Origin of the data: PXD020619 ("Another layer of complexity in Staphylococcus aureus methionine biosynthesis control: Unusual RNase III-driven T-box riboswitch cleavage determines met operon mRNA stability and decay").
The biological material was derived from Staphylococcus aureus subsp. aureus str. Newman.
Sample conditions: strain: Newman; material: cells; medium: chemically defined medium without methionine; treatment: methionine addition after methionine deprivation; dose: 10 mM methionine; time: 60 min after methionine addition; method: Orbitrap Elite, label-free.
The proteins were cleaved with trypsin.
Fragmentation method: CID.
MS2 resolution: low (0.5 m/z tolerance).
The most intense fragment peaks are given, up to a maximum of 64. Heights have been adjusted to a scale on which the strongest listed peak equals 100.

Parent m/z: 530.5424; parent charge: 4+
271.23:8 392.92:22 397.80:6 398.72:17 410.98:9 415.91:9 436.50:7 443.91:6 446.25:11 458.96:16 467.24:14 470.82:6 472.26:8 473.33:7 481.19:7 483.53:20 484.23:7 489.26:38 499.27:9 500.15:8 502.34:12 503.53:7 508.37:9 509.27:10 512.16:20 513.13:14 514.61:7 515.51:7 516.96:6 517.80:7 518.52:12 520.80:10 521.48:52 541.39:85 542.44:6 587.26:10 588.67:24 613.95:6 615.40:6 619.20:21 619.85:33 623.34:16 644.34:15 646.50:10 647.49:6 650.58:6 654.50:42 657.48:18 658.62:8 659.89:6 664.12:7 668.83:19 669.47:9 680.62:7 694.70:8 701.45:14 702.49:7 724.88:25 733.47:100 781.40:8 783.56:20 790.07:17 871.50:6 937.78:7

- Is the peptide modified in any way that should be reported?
  Yes, it bears carbamidomethylation on C11.

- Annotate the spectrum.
  y5	541.39
y5^2	271.23
y6 +L	654.50
y7 +E	783.56
y11^2	650.58
b6	657.48
b7^2 +Y	410.98
b8^2 +I	467.24
b11^2 +ENC(+57.02)	668.83
b12^2 +E	733.47
b12^3	489.26
b13^2 +L	790.07
b16^2 +PVV	937.78
y5 M+1	542.44
b6 M+1	658.62

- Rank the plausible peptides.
    KKDALTYIENC(+57.02)ELPVVVK (prob. 0.99)